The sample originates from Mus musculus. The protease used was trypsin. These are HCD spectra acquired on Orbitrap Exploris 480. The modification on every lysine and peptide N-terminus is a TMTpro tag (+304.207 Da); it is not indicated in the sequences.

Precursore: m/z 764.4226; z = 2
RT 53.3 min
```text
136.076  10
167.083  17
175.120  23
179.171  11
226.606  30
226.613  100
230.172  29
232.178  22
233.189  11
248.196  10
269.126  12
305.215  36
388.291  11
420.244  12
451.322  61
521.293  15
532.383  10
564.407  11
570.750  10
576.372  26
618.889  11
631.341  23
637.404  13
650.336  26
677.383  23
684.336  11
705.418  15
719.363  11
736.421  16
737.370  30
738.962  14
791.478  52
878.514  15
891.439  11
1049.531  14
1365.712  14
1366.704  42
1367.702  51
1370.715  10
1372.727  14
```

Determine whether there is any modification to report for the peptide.
No modifications to list.

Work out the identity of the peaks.
451.322 is y1, 637.404 is y2, 791.478 is y4, 878.514 is y5, 521.293 is b2, 650.336 is b3, 737.370 is b4, 891.439 is b6, 719.363 is b4-H2O, 305.215 is tag ion

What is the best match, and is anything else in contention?
- SEESPGWK [0.99]